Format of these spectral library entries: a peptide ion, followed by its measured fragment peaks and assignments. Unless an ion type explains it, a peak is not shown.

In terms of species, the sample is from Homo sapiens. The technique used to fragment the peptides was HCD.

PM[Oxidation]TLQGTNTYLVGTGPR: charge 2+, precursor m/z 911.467
pic 181.098 / 344 "b2-CH4SO"
pic 245.096 / 999 "b2"
pic 272.173 / 85 "y2"
pic 282.145 / 278 "b3-CH4SO"
pic 328.134 / 275 "b3-H2O"
pic 329.197 / 70 "y3"
pic 346.144 / 536 "b3"
pic 441.222 / 82 "b4-H2O"
pic 487.265 / 840 "y5"
pic 586.335 / 287 "y6"
pic 699.417 / 278 "y7"
pic 862.477 / 149 "y8"
pic 963.532 / 330 "y9"
pic 1178.623 / 134 "y11"
pic 1235.646 / 962 "y12"
pic 1346.674 / 166 "y13-NH3"
pic 1363.706 / 565 "y13"
pic 1577.839 / 251 "y15"
pic 1578.852 / 304 "y15 13C"
ID confidence: 0.99

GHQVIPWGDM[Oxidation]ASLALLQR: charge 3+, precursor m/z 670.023
pic 110.072 / 154 "H immonium"
pic 159.093 / 107 "W immonium"
pic 167.094 / 78 "a2"
pic 175.120 / 334 "y1"
pic 195.089 / 368 "b2"
pic 228.136 / 92 "int QV"
pic 242.152 / 83 "int LQ"
pic 256.146 / 265 "int PW-CO"
pic 284.141 / 370 "int PW"
pic 286.152 / 143 "y2-NH3"
pic 303.180 / 198 "y2"
pic 305.138 / 140 "b3-H2O"
pic 306.120 / 85 "b3-NH3"
pic 320.094 / 100 "int GDM[Oxidation]"
pic 323.149 / 551 "b3"
pic 341.163 / 89 "int PWG"
pic 399.237 / 84 "y3-NH3"
pic 416.265 / 396 "y3"
pic 422.217 / 639 "b4"
pic 456.191 / 396 "int PWGD"
pic 507.310 / 130 "a5"
pic 517.293 / 92 "b5-H2O"
pic 518.279 / 97 "b5-NH3"
pic 529.349 / 617 "y4"
pic 535.303 / 667 "b5"
pic 600.387 / 999 "y5"
pic 603.228 / 111 "int PWGDM[Oxidation]"
pic 713.472 / 593 "y6"
pic 800.506 / 723 "y7"
pic 871.543 / 439 "y8"
pic 954.585 / 102 "y9-CH4SO"
pic 1126.635 / 224 "y11-CH4SO"
pic 1190.626 / 90 "y11"
ID confidence: 0.99

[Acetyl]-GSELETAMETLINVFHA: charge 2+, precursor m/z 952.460
pic 187.071 / 81 "b2"
pic 197.129 / 72 "int TL-H2O"
pic 209.103 / 74 "y2-H2O"
pic 215.139 / 70 "int TL"
pic 227.114 / 533 "y2"
pic 243.134 / 211 "int EL"
pic 285.134 / 109 "int FH"
pic 298.104 / 648 "b3-H2O"
pic 316.114 / 999 "b3"
pic 374.180 / 239 "y3"
pic 401.206 / 54 "a4"
pic 411.181 / 69 "b4-H2O"
pic 429.197 / 646 "b4"
pic 473.253 / 75 "y4"
pic 558.238 / 204 "b5"
pic 587.293 / 255 "y5"
pic 641.278 / 389 "b6-H2O"
pic 700.373 / 231 "y6"
pic 712.317 / 579 "b7-H2O"
pic 914.513 / 81 "y8"
pic 1174.588 / 128 "y10"
pic 1245.611 / 117 "y11"
pic 1346.665 / 199 "y12"
ID confidence: 0.99

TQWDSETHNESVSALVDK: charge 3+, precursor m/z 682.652
pic 147.113 / 211 "y1"
pic 159.092 / 114 "W immonium"
pic 212.102 / 76 "b2-H2O"
pic 230.113 / 657 "b2"
pic 262.139 / 285 "y2"
pic 361.209 / 85 "y3"
pic 474.288 / 66 "y4"
pic 599.808 / 69 "y11^2"
pic 632.363 / 93 "y6"
pic 758.371 / 109 "y14^2"
pic 815.878 / 326 "y15^2"
pic 900.418 / 90 "y16-NH3^2"
pic 908.916 / 999 "y16^2"
pic 964.434 / 93 "y17-NH3^2"
pic 1061.544 / 112 "y10"
pic 1198.610 / 86 "y11"
ID confidence: 0.99

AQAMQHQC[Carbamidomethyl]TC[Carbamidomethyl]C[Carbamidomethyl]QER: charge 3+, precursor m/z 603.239
pic 101.070 / 42 "Q immonium"
pic 104.052 / 34 "M immonium"
pic 110.071 / 84 "H immonium"
pic 133.043 / 37 "C(cam) immonium"
pic 172.108 / 62 "a2"
pic 175.118 / 62 "y1"
pic 183.076 / 294 "b2-NH3"
pic 200.102 / 490 "b2"
pic 266.124 / 50 "int QH"
pic 271.139 / 108 "b3"
pic 304.161 / 41 "y2"
pic 331.143 / 65 "int QAM"
pic 432.219 / 50 "y3"
pic 468.202 / 70 "int AMQH"
pic 592.245 / 113 "y4"
pic 639.741 / 349 "y9^2"
pic 694.763 / 135 "y10-H2O^2"
pic 695.260 / 195 "y10-NH3^2"
pic 703.769 / 80 "y10^2"
pic 752.279 / 204 "y5"
pic 769.290 / 191 "y11^2"
pic 796.296 / 166 "y12-NH3^2"
pic 804.807 / 999 "y12^2"
pic 853.328 / 131 "y6"
pic 860.323 / 366 "y13-NH3^2"
pic 1013.356 / 283 "y7"
pic 1141.414 / 292 "y8"
pic 1278.480 / 125 "y9"
ID confidence: 0.99